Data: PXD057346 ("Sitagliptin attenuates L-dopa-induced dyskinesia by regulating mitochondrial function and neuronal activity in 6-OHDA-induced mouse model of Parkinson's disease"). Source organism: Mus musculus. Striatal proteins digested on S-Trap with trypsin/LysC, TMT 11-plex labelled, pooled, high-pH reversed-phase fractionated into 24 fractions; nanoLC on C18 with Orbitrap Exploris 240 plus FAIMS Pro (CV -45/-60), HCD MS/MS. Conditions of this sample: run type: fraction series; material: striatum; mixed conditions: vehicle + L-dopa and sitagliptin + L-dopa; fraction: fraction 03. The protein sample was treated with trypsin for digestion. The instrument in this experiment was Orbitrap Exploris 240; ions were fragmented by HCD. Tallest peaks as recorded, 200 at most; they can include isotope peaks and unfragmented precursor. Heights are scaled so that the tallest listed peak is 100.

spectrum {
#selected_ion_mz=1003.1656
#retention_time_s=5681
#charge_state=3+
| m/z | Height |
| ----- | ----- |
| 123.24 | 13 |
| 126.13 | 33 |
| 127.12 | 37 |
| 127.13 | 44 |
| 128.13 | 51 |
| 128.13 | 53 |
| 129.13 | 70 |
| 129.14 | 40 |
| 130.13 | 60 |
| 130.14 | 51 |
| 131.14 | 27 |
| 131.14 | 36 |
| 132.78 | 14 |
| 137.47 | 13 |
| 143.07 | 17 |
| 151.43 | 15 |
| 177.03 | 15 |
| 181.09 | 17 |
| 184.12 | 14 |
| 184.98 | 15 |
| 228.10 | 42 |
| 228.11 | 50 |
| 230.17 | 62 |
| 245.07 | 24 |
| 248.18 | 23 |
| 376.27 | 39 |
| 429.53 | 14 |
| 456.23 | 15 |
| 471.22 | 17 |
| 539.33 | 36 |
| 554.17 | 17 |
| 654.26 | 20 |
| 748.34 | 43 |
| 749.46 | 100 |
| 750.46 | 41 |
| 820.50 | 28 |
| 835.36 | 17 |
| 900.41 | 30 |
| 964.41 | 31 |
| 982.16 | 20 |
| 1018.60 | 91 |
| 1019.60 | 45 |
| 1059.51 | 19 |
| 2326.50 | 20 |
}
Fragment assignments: 126.13 is reporter | 127.12 is reporter | 127.13 is reporter | 128.13 is reporter | 128.13 is reporter | 129.13 is reporter | 129.14 is reporter | 130.13 is reporter | 130.14 is reporter | 131.14 is reporter | 131.14 is reporter | 230.17 is cleaved tag | 245.07 is int(DE) | 376.27 is y1 | 539.33 is y2 | 748.34 is b4 | 749.46 is y4 | 750.46 is y4+i | 820.50 is y5 | 835.36 is b5 | 900.41 is b6-CH4SO | 964.41 is b6 | 1018.60 is y7 | 1019.60 is y7+i
Putative peptide: [+229.1629]-M[+15.9949]ENQSENNDIDEVIIPTAPLYK[+229.1629], high, 90%
Chemical formula: C125[13C]8H213N29[15N]2O45S
Precursor error: -17.0 ppm
Bond coverage: 8 of 21
Protein: Tumor susceptibility gene 101 protein (Tsg101, Q61187)
Protein positions: 306-327
Measured neutral mass: 3006.475 Da